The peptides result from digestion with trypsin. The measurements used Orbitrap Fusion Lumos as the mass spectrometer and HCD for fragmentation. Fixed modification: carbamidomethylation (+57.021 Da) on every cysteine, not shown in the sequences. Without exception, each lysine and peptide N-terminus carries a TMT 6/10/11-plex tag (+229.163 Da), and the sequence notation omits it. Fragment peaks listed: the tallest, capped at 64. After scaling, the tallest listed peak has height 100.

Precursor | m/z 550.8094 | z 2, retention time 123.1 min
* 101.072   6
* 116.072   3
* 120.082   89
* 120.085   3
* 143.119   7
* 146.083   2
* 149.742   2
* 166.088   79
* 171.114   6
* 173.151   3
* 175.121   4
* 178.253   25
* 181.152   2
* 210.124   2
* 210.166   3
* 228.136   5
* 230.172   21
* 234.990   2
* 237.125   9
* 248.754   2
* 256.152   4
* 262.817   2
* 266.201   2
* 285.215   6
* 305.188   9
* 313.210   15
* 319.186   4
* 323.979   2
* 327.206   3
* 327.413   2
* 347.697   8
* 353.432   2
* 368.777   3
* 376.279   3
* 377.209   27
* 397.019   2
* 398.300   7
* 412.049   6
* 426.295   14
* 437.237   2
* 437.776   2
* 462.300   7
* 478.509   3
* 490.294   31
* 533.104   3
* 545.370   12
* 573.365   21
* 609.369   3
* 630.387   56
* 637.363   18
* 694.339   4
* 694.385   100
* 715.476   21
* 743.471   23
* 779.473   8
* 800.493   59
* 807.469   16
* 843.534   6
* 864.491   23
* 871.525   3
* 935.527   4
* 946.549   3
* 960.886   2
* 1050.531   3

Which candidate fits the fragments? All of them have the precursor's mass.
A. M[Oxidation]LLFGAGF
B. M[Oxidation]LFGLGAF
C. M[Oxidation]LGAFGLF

Answer: B, M[Oxidation]LFGLGAF.

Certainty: high, 99%
Fragment ions:
ion	m/z
y1	166.09
y2	237.13
b1	377.21
b2	490.29
b3	637.36
b4	694.39
b5	807.47
b6	864.49
b7	935.53
b2-64	426.30
b3-64	573.37
b4-64	630.39
b5-64	743.47
b6-64	800.49
b7-64	871.53
a2	462.30
a3	609.37
a5	779.47
int. GL-28	143.12
int. GL	171.11
int. GLG	228.14
immonium F	120.08
cleaved tag	230.17